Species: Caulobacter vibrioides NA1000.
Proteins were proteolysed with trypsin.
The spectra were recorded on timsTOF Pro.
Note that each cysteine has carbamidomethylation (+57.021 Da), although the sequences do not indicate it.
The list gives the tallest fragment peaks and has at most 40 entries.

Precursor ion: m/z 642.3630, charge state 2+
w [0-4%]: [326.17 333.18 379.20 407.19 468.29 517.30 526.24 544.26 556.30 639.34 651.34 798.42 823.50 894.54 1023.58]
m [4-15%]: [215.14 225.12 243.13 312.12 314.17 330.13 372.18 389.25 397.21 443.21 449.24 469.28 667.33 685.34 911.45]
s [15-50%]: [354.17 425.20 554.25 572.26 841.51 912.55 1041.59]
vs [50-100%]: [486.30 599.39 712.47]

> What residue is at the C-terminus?
Arginine, i.e. R.

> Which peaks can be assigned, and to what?
y3 +TLR = 389.25, y4 +P = 486.30, y5 +L = 599.39, y6 +I = 712.47, y7 +E = 841.51, y8 +A = 912.55, y9 +E = 1041.59, b2 +EL = 243.13, b3 +E = 372.18, b4 +A = 443.21, b5 +E = 572.26, b6 +I = 685.34, b7 +L = 798.42, y4-H2O = 468.29, y4-NH3 = 469.28, y7-H2O = 823.50, y8-H2O = 894.54, y9-H2O = 1023.58, b2-H2O = 225.12, b3-H2O = 354.17, b4-H2O = 425.20, b5-H2O = 554.25, b6-H2O = 667.33, a2 = 215.14, a5 = 544.26, internal-EAE-H2O = 312.12, internal-LEA = 314.17, internal-EAE = 330.13

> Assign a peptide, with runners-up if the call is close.
ELEAEILPTLR (very high)

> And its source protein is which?
Aldo/keto reductase family protein (CCNA_03097, A0A0H3CCD3), residues 189 to 199.